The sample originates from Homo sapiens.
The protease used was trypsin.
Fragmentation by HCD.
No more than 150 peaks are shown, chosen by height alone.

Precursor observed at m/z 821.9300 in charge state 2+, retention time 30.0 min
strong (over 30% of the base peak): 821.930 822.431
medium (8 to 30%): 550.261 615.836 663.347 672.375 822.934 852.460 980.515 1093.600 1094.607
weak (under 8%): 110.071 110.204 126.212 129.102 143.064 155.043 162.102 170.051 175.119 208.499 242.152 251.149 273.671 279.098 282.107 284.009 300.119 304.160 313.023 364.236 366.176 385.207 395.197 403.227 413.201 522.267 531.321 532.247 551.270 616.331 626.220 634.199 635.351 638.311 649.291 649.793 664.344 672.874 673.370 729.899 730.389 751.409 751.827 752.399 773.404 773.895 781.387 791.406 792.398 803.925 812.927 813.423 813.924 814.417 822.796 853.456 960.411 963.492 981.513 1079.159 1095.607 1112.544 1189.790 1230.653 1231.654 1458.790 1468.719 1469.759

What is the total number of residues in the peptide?
14 residues.

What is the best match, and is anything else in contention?
PSDLHLQTGYKVER (prob. 99%)

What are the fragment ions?
y1 (175.119); y2 (304.160); y3 (403.227); y4 (531.321); y6 (751.409); y7 (852.460); y8 (980.515); y9 (1093.600); y10 (1230.653); y10 2+ (615.836); y11 2+ (672.375); y12 (1458.790); y12 2+ (729.899); y13 2+ (773.404); b3 (300.119); b4 (413.201); b5 (550.261); b6 (663.347); b7 (791.406); b10 (1112.544); b13 (1468.719); y8-NH3 (963.492); b3-H2O (282.107); b4-H2O (395.197); b5-H2O (532.247); a4 (385.207); a5 (522.267); a6 (635.351); prec-H2O 2+ (812.927); prec 2+ (821.930); int(LQ) (242.152); int(LH) (251.149); int(LHL) (364.236); int(DLH) (366.176); Imm-H (110.071); b6 isotope (664.344); y11 2+ isotope (672.874); y11 2+ 2nd isotope (673.370); prec-H2O 2+ isotope (813.423); prec-H2O 2+ 2nd isotope (813.924); prec 2+ isotope (822.431); prec 2+ 2nd isotope (822.934); y7 isotope (853.456); y8 isotope (981.513); y9 isotope (1094.607); y9 2nd isotope (1095.607); y10 isotope (1231.654)

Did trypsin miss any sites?
1, C-terminal to K11.

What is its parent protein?
DNA-directed RNA polymerase II subunit RPB1 (POLR2A, P24928), residues 435 to 448.

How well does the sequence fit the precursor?
theoretical_mz=821.9310; error=-1.2 ppm.